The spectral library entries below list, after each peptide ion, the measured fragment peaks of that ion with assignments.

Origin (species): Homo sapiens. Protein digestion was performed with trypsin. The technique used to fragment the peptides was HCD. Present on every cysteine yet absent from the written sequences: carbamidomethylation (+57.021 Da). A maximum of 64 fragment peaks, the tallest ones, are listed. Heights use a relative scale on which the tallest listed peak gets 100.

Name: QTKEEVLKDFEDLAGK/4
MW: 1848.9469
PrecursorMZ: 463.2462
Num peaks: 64
120.0816 23 immonium F
129.1030 100 y_1-H2O
130.0870 22 y_1-NH3
147.1135 25 y_1
184.1088 5
186.1246 23 y_2-H2O
187.1088 7 y_2-NH3
195.1140 8
201.1245 14 int EV-CO
204.1354 58 y_2
212.1042 8 b_2-H2O
226.1197 6
229.1174 7 int EV
235.1081 17 int DF-CO
240.1354 6
242.1875 8 int LK
244.1304 5 b_4++
263.1039 8 int DF
275.1727 80 y_3
277.1185 5 int FE
335.1834 12
340.1523 5
341.1843 7 b_3-NH3
388.2571 35 y_4
391.2001 6 int KDF
391.5501 5
391.7255 5
392.1472 9 int DFE
434.2061 7
451.2326 8
452.2173 15
458.7438 6 p-H2O++++
458.9943 8 p-NH3++++
470.2273 16 b_4-NH3
486.2627 6 y_5-NH3
503.2865 33 y_5
507.1746 5 int DFED
511.7640 6 y_9++
518.7753 7
520.2413 6 int KDFE
527.7791 8 b_9-NH3++
568.3088 5 y_10++
581.2578 7
587.3163 5
598.2871 6 b_5-H2O
599.2673 18 b_5-NH3
601.3188 5
614.3179 6 y_6-H2O
617.2549 5
632.3282 8 y_6
635.2666 12
670.3451 5
680.3298 6
697.3558 8 b_6-H2O
698.3423 13 b_6-NH3
714.3516 6
722.8549 8 b_12-H2O++
723.3517 13 b_12-NH3++
748.3542 9
779.3975 10 y_7
793.4150 5
810.4396 7 b_7-H2O
811.4283 10 b_7-NH3
894.4250 19 y_8
Chance of being right: 99%

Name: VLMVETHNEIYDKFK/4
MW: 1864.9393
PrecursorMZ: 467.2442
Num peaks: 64
110.0722 25 immonium H
120.0819 13 immonium F
124.1130 5
129.1030 59 y_1-H2O
130.0871 5 y_1-NH3
136.0765 14 immonium Y
147.1137 20 y_1
158.1011 39
169.1345 69
185.1659 100 a_2
201.1231 10 int VE-CO
203.1225 84 int MV-CO
213.1610 25 b_2
217.1382 37
226.1202 12
229.1191 7 int VE
231.1172 18 int MV
239.1151 19 int TH
244.0935 5 int NE
244.1302 12 int DK
252.1111 7 int HN
276.1732 12 y_2-H2O
294.1825 45 y_2
350.1460 6 int ETH-H2O
368.1610 5 int ETH
391.1965 5 int DKF
422.2769 24 y_3
464.1902 5
482.2015 15 int ETHN
494.2368 5 int HNEI
537.3073 14 y_4
554.2659 7 int YDKF
588.7937 5 y_9-NH3++
593.2367 13
597.3040 30 y_9++
611.2535 5
620.9140 5
639.3116 5 y_10-NH3++
647.8271 34 y_10++
680.3365 6
694.3405 5
695.3348 6
700.3677 33 y_5
703.3448 26 y_11-H2O++
703.8422 45 y_11-NH3++
710.3166 13
711.3065 4
712.3463 42 y_11++
753.3733 8 y_12-NH3++
761.8833 51 y_12++
762.3835 81 y_12++ iso1
813.4577 6 y_6
823.4041 7
827.9038 19
841.3630 7
899.3743 5
900.4070 5
942.5064 5 y_7
943.5000 6
954.4557 6
1056.5402 24 y_8
1101.5021 5
1102.4894 7
1194.6208 5
Chance of being right: 99%